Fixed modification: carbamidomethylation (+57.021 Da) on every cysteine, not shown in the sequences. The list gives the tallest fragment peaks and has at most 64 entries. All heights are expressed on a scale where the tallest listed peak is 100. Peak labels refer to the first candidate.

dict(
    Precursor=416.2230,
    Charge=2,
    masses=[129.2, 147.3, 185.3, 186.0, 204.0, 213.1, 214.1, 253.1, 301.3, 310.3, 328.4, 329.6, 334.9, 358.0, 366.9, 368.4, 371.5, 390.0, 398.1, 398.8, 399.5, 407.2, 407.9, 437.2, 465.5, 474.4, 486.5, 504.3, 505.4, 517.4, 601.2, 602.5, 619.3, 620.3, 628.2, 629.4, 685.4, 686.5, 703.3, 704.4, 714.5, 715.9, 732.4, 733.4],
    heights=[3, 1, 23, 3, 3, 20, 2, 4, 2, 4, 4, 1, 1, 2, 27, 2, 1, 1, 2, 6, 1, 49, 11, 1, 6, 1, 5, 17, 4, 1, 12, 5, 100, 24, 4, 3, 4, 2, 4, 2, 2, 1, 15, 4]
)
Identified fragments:
  204.0 y2
  504.3 y4
  619.3 y5
  732.4 y6
  366.9 y6(2+)
  213.1 b2
  328.4 b3
  628.2 b5
  685.4 b6
  129.2 y1-H2O
  601.2 y5-H2O
  714.5 y6-H2O
  185.3 a2
  407.2 p-H2O(2+)
  505.4 y4+i
  620.3 y5+i
  686.5 b6+i
  733.4 y6+i
Top hit: VLDHYGK (0.99)
Mods: none; Monoisotopic mass: 830.4287 Da; Precursor error: +3.4 ppm; Cleavages seen: 5 of 6; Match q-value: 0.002; Order not fixed by the main ion series: H4-Y5

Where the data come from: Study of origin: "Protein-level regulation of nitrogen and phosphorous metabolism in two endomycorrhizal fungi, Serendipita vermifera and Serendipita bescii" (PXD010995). The sample analysed here came from Serendipita vermifera MAFF 305830. The sample: method: 2D LC-MS/MS, LTQ Orbitrap. Proteolytic enzyme: trypsin. Fragment masses are of low resolution, good to about 0.5 m/z.